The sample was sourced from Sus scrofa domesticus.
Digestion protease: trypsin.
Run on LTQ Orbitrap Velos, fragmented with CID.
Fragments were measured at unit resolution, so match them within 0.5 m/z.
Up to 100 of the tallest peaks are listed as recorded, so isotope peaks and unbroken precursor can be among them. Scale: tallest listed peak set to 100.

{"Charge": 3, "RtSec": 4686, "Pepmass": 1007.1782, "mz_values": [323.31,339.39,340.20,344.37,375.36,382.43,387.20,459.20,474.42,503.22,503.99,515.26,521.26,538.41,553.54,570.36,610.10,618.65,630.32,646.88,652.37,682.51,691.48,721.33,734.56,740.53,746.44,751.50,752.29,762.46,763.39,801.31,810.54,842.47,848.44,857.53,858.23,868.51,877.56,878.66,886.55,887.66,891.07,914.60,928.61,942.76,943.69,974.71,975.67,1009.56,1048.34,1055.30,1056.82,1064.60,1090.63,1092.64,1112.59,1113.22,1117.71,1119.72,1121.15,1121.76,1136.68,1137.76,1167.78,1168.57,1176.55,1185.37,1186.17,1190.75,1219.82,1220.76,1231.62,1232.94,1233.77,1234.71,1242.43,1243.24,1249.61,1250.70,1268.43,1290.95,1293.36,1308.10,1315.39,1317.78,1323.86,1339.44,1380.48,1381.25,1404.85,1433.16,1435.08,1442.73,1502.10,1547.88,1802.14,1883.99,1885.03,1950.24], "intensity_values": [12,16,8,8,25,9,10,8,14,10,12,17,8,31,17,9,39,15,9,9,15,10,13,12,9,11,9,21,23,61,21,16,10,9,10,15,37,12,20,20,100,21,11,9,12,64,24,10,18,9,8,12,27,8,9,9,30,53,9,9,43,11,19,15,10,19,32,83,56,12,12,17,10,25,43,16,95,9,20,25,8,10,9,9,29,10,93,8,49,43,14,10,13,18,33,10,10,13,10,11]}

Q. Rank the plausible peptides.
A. M[Oxidation]LNYIEQEVIGPDGLIKVNDFTQNPR
Confidence: almost certain

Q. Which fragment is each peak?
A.
375.36,b_3
521.26,b_4-NH3
538.41,b_4
610.10,y_10++
762.46,y_6
763.39,y_6 isotope
857.53,y_15++
877.56,y_7
942.76,y_17++
1056.82,y_19++
1090.63,y_9
1119.72,b_9-NH3
1136.68,b_9
1137.76,b_9 isotope
1185.37,y_21++
1249.61,b_10
1317.78,b_23++
1380.48,y_24++
1502.10,y_13
1802.14,b_16
1883.99,y_17
1885.03,y_17 isotope

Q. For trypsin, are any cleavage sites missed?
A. The missed-cleavage count is 1, with no cut after K17.

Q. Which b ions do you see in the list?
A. b3, b4, b9, b10, b16 and b23.

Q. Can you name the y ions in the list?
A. y6, y7, y9, y10, y13, y15, y17, y19, y21 and y24.